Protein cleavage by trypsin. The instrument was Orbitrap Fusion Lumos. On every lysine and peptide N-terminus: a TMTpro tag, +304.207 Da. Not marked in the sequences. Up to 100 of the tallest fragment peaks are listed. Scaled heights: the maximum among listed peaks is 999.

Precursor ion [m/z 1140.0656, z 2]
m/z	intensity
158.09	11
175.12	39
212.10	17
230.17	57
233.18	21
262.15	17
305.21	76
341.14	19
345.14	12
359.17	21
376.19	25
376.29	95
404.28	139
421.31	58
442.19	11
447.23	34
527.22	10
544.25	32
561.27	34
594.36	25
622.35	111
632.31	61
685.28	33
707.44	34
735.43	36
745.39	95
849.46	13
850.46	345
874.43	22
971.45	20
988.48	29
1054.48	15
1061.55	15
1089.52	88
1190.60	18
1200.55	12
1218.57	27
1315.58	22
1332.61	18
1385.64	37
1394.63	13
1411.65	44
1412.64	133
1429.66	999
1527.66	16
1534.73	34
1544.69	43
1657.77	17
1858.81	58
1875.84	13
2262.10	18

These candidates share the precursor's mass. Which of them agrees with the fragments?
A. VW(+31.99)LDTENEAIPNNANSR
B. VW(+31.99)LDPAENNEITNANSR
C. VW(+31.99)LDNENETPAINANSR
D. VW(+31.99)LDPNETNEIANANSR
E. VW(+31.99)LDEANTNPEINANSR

Answer: D (VW(+31.99)LDPNETNEIANANSR). Matched b and y ions stand at 13 for A, 14 for B, 15 for C, 23 for D and 13 for E.

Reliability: probable
Annotation:
mz,ion
175.12,y(1)
262.15,y(2)
376.19,y(3)
447.23,y(4)
561.27,y(5)
632.31,y(6)
745.39,y(7)
874.43,y(8)
988.48,y(9)
1089.52,y(10)
1218.57,y(11)
1332.61,y(12)
1429.66,y(13)
1544.69,y(14)
1657.77,y(15)
1875.84,y(16)
404.28,b(1)
622.35,b(2)
735.43,b(3)
850.46,b(4)
1061.55,b(6)
1190.60,b(7)
1534.73,b(10)
158.09,y(1)-NH3
359.17,y(3)-NH3
544.25,y(5)-NH3
971.45,y(9)-NH3
1200.55,y(11)-H2O
1315.58,y(12)-NH3
1411.65,y(13)-H2O
1412.64,y(13)-NH3
1527.66,y(14)-NH3
1858.81,y(16)-NH3
376.29,a(1)
594.36,a(2)
707.44,a(3)
212.10,internal PN
341.14,internal PNE
345.14,internal NET
442.19,internal PNET
685.28,internal PNETNE
305.21,cleaved tag